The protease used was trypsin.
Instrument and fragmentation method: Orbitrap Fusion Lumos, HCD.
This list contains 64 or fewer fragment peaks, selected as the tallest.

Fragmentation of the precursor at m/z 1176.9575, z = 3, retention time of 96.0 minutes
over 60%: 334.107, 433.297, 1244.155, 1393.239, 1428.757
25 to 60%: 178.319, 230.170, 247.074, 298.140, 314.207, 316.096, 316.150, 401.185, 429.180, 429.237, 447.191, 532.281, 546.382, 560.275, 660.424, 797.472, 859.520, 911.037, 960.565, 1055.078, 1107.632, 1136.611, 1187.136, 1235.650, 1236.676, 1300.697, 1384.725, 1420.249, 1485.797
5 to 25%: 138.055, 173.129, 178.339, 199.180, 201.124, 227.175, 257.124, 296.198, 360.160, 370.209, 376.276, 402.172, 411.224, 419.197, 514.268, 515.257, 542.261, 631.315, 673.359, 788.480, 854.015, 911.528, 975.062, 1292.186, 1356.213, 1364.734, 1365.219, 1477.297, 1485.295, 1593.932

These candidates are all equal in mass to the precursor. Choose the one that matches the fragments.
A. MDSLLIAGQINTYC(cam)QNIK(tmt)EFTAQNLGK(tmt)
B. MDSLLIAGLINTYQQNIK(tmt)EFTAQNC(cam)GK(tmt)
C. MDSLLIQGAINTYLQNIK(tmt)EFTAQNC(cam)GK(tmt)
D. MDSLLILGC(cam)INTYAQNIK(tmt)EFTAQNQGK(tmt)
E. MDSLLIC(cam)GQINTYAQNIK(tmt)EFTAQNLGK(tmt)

Choice A, MDSLLIAGQINTYC(cam)QNIK(tmt)EFTAQNLGK(tmt). In terms of matched b and y ions, the counts are 28 for A, 11 for B, 15 for C, 9 for D and 21 for E.

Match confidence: 99%
Labelled peaks:
1244.155,y17++
1393.239,y20++
433.297,y2
334.107,b3
1428.757,y21++
316.096,b3-H2O
230.170,tag ion
429.237,int DSLL
560.275,b5
429.180,b4-H2O
1055.078,y14++
1300.697,y18++
1136.611,y15++
447.191,b4
1485.797,y22++ iso1
298.140,int DSL-H2O
1187.136,y16++
859.520,y6
960.565,y7
660.424,y4
1107.632,y8
532.281,a5
797.472,y10++
314.207,int SLL
1236.676,y9
1235.650,y17-NH3++
247.074,b2
1384.725,y20-NH3++
546.382,y3
1420.249,y21-NH3++
911.037,y12++
316.150,int DSL
419.197,a4
376.276,y1
788.480,y5
542.261,b5-H2O
201.124,int SL
1485.295,y22++
1593.932,y10
1364.734,y19++
975.062,y13++
199.180,int LL-CO
370.209,int IAGQ
227.175,int LL
173.129,int SL-CO
296.198,int SLL-H2O
257.124,int AGQ
854.015,y11++
1292.186,y18-NH3++
1356.213,y19-NH3++
673.359,b6